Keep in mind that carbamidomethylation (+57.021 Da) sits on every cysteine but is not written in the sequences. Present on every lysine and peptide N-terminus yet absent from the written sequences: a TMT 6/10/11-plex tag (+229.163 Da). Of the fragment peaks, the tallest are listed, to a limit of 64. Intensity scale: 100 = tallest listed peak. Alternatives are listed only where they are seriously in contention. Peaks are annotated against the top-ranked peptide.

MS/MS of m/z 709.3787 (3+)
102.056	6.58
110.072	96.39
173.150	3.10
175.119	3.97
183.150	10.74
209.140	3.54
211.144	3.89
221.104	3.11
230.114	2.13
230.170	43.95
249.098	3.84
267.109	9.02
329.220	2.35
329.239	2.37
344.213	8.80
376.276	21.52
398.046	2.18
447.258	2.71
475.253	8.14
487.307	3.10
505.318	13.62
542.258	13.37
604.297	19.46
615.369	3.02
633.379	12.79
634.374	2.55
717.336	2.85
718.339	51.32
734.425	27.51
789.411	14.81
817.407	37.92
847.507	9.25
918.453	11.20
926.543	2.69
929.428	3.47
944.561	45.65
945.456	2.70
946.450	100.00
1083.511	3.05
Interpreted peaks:
mz,ion
102.056,E immonium
110.072,H immonium
183.150,PL-CO internal
211.144,PL internal
230.114,TQ internal
230.170,tag ion
249.098,EH-H2O internal
267.109,EH internal
344.213,b_1
376.276,y_1
447.258,a_2
475.253,b_2
487.307,y_2-H2O
505.318,y_2
542.258,b_7++
604.297,b_3
615.369,y_3-H2O
633.379,y_3
718.339,b_4
734.425,y_4
789.411,a_5
817.407,b_5
847.507,y_5
918.453,a_6
926.543,y_6-H2O
929.428,b_6-NH3
944.561,y_6
946.450,b_6
1083.511,b_7
What it could be: {"NMENVEHVPLTQEK": 0.99}
Precursor error: -4.7 ppm; Intensity explained: 95%; Protein match: Proteasome subunit beta type-1 (psmb1, Q6DRF3); Residues the ladder does not order: none

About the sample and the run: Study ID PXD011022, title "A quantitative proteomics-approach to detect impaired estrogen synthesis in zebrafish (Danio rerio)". Species sampled: Danio rerio. Sample details: material: testis; time: 21 days exposure. Digestion protease: trypsin. Acquisition was done on Q Exactive.